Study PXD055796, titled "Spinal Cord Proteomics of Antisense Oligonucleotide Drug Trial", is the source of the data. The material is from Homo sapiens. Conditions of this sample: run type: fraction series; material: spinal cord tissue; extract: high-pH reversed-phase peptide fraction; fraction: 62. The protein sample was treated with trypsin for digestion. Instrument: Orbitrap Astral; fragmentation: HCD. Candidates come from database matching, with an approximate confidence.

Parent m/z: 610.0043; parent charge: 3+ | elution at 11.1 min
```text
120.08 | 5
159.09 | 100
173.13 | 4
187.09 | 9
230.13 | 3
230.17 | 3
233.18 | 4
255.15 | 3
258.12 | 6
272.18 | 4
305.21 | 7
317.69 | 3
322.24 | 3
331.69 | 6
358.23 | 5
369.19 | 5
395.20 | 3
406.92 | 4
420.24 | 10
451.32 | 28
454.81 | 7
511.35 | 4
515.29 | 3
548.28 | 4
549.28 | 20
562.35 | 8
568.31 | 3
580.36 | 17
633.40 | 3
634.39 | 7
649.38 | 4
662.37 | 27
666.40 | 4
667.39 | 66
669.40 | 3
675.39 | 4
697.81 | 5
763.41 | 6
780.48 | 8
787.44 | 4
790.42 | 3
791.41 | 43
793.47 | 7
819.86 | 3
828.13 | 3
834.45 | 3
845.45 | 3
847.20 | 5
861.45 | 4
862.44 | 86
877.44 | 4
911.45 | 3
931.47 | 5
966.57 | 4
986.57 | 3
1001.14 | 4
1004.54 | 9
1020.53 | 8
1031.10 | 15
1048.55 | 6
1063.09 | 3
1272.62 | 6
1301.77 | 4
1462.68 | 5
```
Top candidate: [+304.2071]-DEIEAWISEK[+304.2071] (confidence 0.99)
Formula: C70[13C]14H132N14[15N]4O26 | Theoretical neutral mass: 1826.9911 Da | Precursor mass error: -0.0 ppm | Explained intensity: 67% | Bonds covered: 9 of 9 | Source protein: Spectrin alpha chain, non-erythrocytic 1 (SPTAN1, Q13813) | Species: Homo sapiens | Specificity: one end was not made by the enzyme | Stretches of unproven order: none
Ions assigned: y1 = 451.32 | y2 = 580.36 | y3 = 667.39 | y4 = 780.48 | b1 = 420.24 | b2 = 549.28 | b3 = 662.37 | b4 = 791.41 | b5 = 862.44 | y2-H2O = 562.35 | y3-H2O = 649.38 | a4 = 763.41 | a5 = 834.45 | internal AW-CO = 230.13 | internal AW = 258.12 | Imm-W = 159.09 | whole tag = 305.21